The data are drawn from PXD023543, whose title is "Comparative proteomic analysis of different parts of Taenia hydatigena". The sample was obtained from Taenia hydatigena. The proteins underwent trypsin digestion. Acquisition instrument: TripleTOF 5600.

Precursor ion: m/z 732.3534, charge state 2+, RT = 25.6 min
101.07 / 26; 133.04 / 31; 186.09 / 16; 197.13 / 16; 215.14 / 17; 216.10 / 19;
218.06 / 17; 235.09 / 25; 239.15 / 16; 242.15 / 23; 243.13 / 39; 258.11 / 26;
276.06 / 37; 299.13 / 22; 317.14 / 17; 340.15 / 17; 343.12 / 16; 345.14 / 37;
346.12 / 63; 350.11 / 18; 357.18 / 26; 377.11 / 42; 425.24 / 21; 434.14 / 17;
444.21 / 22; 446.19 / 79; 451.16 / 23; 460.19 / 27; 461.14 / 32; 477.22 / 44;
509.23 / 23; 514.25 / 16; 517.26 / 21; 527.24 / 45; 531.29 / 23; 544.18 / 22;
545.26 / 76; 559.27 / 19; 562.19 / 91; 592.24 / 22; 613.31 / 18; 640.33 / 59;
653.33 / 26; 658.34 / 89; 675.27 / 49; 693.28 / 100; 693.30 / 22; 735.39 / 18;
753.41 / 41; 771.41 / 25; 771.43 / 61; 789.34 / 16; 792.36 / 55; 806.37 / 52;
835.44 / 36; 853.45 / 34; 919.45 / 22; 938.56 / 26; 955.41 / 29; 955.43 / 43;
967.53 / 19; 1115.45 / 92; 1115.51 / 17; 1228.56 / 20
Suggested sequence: TSQEVLITDC(cam)GQL (99%)
PTMs: carbamidomethylation on C10; Theoretical neutral mass: 1462.6974 Da; Matched intensity: 50%
Ion assignments: 477.22 -> y4 | 592.24 -> y5 | 693.28 -> y6 | 806.37 -> y7 | 919.45 -> y8 | 317.14 -> b3 | 446.19 -> b4 | 545.26 -> b5 | 658.34 -> b6 | 771.43 -> b7 | 242.15 -> y2-H2O | 243.13 -> y2-NH3 | 460.19 -> y4-NH3 | 675.27 -> y6-H2O | 789.34 -> y7-NH3 | 299.13 -> b3-H2O | 527.24 -> b5-H2O | 640.33 -> b6-H2O | 753.41 -> b7-H2O | 517.26 -> a5 | 345.14 -> internal SQE | 346.12 -> internal C(cam)GQ | 444.21 -> internal SQEV | 461.14 -> internal DC(cam)GQ | 133.04 -> immonium C(cam)